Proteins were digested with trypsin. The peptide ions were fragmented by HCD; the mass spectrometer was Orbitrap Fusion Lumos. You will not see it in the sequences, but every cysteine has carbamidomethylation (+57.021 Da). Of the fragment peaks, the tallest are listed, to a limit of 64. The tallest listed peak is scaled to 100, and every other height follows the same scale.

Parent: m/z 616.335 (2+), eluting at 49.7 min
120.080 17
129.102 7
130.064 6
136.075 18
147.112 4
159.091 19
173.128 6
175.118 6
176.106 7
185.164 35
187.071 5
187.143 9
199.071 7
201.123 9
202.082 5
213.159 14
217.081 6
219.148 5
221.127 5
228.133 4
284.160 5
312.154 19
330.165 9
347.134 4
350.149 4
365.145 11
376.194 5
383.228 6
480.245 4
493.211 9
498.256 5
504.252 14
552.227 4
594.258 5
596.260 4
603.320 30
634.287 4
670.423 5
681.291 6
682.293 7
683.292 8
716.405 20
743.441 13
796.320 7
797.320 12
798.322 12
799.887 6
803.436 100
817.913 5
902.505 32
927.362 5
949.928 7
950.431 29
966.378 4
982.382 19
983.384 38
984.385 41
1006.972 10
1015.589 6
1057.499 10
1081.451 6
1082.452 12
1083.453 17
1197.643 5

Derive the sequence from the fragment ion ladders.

The precursor sits at m/z 616.335 with charge 2+, so the neutral mass is 1230.655 Da.

From the C-terminus, the y series, with water plus one proton (19.018) as its origin:
y1 175.118: +156.100 = R
y3 376.194: +201.076 = possibly N + S
y4 504.252: +128.058 = Q
y5 603.320: +99.068 = V
y6 716.405: +113.085 = L/I
y7 803.436: +87.031 = S
y8 902.505: +99.069 = V
y9 1015.589: +113.084 = L/I
What remains between the final y ion and the whole peptide (MH+)? 216.07 = possibly D + T, or E + S

For the b series, read from the N-terminus and start from a proton (1.007):
b2 217.081: +216.074 = possibly D + T, or E + S
b3 330.165: +113.084 = L/I

From these steps alone: [gap 216.074]LVSLVQ[gap 201.076]R. L = Leu or Ile.

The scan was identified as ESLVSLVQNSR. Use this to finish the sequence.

216.074: ES, 216.075 by calculation
201.076: NS, 201.075 by calculation
The peptide's calculated mass is 1230.657 Da.

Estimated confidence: very high
Peak identities: y1 175.118, y3 376.194, y4 504.252, y5 603.320, y6 716.405, y7 803.436, y8 902.505, y9 1015.589, b2 217.081, b3 330.165, b2-H2O 199.071, b3-H2O 312.154, b5-H2O 498.256